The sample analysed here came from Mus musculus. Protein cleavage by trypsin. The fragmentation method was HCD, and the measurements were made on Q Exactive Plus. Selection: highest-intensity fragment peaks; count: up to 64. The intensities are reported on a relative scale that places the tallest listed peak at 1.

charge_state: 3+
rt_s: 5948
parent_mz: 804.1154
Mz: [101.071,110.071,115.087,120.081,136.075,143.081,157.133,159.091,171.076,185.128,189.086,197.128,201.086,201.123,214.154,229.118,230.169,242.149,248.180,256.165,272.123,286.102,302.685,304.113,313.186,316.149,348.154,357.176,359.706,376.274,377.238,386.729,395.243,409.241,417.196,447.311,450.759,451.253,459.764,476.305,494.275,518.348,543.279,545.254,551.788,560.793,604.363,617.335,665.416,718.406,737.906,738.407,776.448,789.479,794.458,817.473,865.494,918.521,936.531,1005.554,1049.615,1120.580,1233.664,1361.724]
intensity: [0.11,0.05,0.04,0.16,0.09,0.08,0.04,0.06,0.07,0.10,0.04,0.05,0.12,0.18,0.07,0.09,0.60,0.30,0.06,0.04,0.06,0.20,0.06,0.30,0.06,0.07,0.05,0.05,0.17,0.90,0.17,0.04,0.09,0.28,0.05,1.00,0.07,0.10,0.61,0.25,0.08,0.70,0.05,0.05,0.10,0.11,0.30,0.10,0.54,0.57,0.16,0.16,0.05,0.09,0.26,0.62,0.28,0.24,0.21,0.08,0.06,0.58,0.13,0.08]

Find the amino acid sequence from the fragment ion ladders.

Taking the precursor at m/z 804.1154 with its charge of 3+, we get a neutral mass of 2409.324 Da.

y ions in order from the C-terminus, measured from water plus a proton (19.018):
y1 376.274: +357.256 = K(+229.16)
y2 447.311: +71.037 = A
y3 518.348: +71.037 = A
y4 665.416: +147.068 = F
y5 794.458: +129.042 = E
y6 865.494: +71.036 = A
y7 936.531: +71.037 = A
y8 1049.615: +113.084 = L/I
Delta (MH+ - last y): 1360.72 = an unresolved gap

b fragments, read from the N-terminus, starting with one proton (1.007):
b1 377.238: +376.231 = F with the terminal +229.16
b2 476.305: +99.067 = V
b3 604.363: +128.058 = Q
b4 718.406: +114.043 = N
b5 817.473: +99.067 = V
b6 918.521: +101.048 = T
b7 1005.554: +87.033 = S
b8 1120.580: +115.026 = D
b9 1233.664: +113.084 = L/I
b10 1361.724: +128.060 = Q

Peptide matched to the spectrum: (+229.16)-FVQNVTSDLQLAAEFAAK(+229.16), computed mass 2409.331 Da. Caveat: nothing in these steps tells L from I.

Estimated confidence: very high
Annotated peaks:
y2: 447.311
y1: 376.274
y3: 518.348
b5: 817.473
y7-H2O++: 459.764
whole tag: 230.169
b8: 1120.580
b4: 718.406
y4: 665.416
b3: 604.363
internal-LQ: 242.149
internal-TSD: 304.113
y6: 865.494
y5: 794.458
b2: 476.305
b6: 918.521
y7: 936.531
internal-TSD-H2O: 286.102
internal-VT: 201.123
b1: 377.238
y12-H2O++ isotope: 738.407
F immonium: 120.081
y12-H2O++: 737.906
b9: 1233.664
internal-AE: 201.086
Q immonium: 101.071
internal-LA: 185.128
internal-DL: 229.118
a5: 789.479
b10: 1361.724
b7: 1005.554
internal-AA: 143.081
internal-SDL: 316.149
internal-TS-H2O: 171.076
internal-LQ-CO: 214.154
internal-AAE: 272.123
internal-QLA: 313.186
y8: 1049.615
y5-H2O: 776.448
internal-DLQ: 357.176
internal-AEF: 348.154
internal-TSDL: 417.196
internal-LA-CO: 157.133
internal-AA-CO: 115.087
internal-LAA: 256.165
internal-TS: 189.086